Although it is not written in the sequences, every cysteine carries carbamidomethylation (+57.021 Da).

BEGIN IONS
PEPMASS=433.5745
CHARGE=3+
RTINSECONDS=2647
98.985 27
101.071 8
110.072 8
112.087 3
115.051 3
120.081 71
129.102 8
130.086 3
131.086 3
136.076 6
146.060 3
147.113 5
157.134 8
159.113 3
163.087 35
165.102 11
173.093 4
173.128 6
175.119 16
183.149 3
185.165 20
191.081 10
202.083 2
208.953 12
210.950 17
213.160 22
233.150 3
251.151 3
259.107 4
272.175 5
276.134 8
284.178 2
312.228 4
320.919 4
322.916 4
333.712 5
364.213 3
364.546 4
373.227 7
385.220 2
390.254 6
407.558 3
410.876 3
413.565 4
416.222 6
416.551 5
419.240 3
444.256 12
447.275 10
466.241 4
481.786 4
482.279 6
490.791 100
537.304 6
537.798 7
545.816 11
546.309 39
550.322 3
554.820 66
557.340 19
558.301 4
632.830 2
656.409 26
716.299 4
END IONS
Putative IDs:
#1 [Carbamyl]-FQSNLVVHRR | 0.99
Modified residues: carbamylation on the N-terminus
Formula: C56H91N21O15
Mass error: +1.0 ppm
Matched intensity: 62%
Protein: BCL11 transcription factor A (BCL11A, Q9H165)
Protein positions: 388-397
Observed mass: 1297.702 Da
Fragment ions:
y(1) +R 175.119
y(4)++ +VHR 284.178
y(5)++ +V 333.712
y(6)++ +L 390.254
y(7)++ +N 447.275
y(8)++ +S 490.791
y(9)++ +Q 554.820
b(1) +[Carbamyl]-F 191.081
y(4)-NH3 550.322
y(8)-H2O++ 481.786
y(8)-NH3++ 482.279
y(9)-H2O++ 545.816
y(9)-NH3++ 546.309
a(1) 163.087
internal LV-CO 185.165
internal SN 202.083
internal LV 213.160
internal LVV 312.228
immonium Q 101.071
immonium H 110.072
immonium R-NH3 112.087
immonium F 120.081

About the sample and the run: Biological source: Homo sapiens. Recorded for this sample: strain: U2OS; treatment: untreated; time: 0 h; extract: His10-SUMO-2 conjugate purification (denaturing). Cleavage enzyme: trypsin. These are HCD spectra.